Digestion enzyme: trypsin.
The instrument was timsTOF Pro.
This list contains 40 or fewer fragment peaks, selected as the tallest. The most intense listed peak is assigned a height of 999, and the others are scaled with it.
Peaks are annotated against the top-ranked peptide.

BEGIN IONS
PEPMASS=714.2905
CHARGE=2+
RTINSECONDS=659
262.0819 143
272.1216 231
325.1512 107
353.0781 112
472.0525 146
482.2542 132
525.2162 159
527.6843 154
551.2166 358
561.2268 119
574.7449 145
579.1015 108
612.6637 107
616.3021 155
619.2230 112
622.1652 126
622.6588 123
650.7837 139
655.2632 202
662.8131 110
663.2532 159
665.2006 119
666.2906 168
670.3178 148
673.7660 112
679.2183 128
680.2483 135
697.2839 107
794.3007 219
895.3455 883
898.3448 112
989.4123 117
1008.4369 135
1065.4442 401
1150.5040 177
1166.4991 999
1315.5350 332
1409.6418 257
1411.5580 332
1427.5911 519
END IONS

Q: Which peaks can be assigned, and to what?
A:
ion	m/z
y4	551.2166
y5	680.2483
y6	794.3007
y7	895.3455
y8	1008.4369
y9	1065.4442
y10	1166.4991
b2	262.0819
y10-18(2+)	574.7449
y11-17(2+)	655.2632

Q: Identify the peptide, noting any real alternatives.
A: TC[+57.0215]TGLTNEDC[+57.0215]EK [0.99]

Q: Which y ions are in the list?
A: y4, y5, y6, y7, y8, y9 and y10.